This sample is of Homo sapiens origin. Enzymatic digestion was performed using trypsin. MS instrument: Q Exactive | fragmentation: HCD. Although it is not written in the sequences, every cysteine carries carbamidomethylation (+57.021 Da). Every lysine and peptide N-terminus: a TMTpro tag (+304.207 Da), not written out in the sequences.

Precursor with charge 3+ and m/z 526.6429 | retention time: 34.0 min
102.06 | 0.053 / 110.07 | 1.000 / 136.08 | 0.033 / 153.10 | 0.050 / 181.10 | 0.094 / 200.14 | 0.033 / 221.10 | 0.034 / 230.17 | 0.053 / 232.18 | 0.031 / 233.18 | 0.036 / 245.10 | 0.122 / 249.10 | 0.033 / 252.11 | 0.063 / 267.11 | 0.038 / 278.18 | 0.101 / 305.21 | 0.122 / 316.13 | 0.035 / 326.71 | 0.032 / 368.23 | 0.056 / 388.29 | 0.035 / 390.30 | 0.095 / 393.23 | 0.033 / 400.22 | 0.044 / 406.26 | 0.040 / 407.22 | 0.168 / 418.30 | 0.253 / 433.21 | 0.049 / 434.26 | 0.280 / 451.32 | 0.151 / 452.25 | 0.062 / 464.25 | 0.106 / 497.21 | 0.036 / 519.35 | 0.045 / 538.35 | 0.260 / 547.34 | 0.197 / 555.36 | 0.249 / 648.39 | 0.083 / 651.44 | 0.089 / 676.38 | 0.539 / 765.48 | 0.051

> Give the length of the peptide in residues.
Number of residues: 8.

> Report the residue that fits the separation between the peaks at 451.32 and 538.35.
Difference 87.03, in line with serine (S) (residue mass 87.03).

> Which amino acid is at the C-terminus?
That is lysine (K).

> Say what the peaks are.
451.32 = y1 +K | 538.35 = y2 +S | 651.44 = y3 +L | 765.48 = y4 +N | 434.26 = b1 +E | 547.34 = b2 +I | 676.38 = b3 +E | 407.22 = b4^2 +H | 464.25 = b5^2 +N | 406.26 = a1 | 519.35 = a2 | 648.39 = a3 | 249.10 = int. EH-H2O | 252.11 = int. HN | 267.11 = int. EH | 102.06 = E immonium | 110.07 = H immonium | 305.21 = tag ion

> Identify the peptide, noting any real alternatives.
EIEHNLSK
P(correct): 99%

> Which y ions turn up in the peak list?
y1, y2, y3 and y4.

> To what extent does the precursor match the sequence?
-0.1 ppm, based on a calculated m/z of 526.6429.

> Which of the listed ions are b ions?
b1, b2, b3, b4 and b5.